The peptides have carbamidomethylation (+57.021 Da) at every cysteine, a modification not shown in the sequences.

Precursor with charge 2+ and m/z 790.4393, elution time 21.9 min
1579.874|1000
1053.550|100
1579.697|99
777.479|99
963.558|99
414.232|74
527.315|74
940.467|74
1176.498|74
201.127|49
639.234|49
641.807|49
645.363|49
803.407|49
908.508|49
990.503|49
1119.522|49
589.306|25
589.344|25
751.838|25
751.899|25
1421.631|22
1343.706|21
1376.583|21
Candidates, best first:
#1 GDKIILHWLNQSR: 90%
PTMs: none | Molecular formula: C71H114N22O19 | Calculated monoisotopic mass: 1578.8631 Da | Error: +0.6 ppm | Intensity explained: 16% | Observed mass: 1578.864 Da
Assignments: 414.232 b4, 527.315 b5, 803.407 y6, 940.467 y7, 1053.550 y8

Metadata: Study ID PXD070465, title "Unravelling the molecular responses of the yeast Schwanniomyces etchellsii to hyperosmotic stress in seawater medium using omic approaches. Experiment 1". The sample: organism: Schwanniomyces etchellsii; strain: CECT 11406; material: yeast cells. Digestion of the proteins employed trypsin. Tandem mass spectra were obtained on TripleTOF 6600+.